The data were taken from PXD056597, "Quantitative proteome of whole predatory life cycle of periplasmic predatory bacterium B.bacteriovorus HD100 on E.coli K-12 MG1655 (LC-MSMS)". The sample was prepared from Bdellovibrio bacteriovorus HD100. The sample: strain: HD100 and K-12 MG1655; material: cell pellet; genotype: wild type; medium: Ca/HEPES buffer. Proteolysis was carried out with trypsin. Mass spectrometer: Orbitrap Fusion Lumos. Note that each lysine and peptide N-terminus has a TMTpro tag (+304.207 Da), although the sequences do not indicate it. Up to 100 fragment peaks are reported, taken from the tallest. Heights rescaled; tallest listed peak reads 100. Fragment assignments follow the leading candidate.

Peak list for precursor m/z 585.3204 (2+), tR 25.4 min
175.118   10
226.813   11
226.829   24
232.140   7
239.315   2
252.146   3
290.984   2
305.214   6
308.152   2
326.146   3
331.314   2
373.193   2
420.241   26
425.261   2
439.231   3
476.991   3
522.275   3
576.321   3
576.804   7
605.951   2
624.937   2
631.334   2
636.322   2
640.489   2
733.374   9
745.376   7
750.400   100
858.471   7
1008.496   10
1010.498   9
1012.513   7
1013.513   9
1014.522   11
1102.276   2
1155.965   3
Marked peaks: 175.118 = y(1) | 305.214 = tag ion | 326.146 = int PNN | 420.241 = b(1) | 425.261 = y(3) | 439.231 = int PNNI | 522.275 = y(4)-NH3 | 576.321 = p-H2O 2+ | 576.804 = p-NH3 2+ | 631.334 = b(3) | 636.322 = y(5)-NH3 | 733.374 = y(6)-NH3 | 745.376 = b(4) | 750.400 = y(6) | 858.471 = b(5)
Leading candidate: DPNNIHR
Posterior probability: 90%
Modifications: only the fixed ones
Calculated mass: 1168.6274 Da
Precursor mass error: -1.0 ppm
Explained intensity: 62%
Bond coverage: 5 of 6
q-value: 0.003
From protein: peptidylprolyl isomerase (ppiC, Q6MRQ6)
Residues: 66-72
Organism: Bdellovibrio bacteriovorus
Observed mass: 1168.626 Da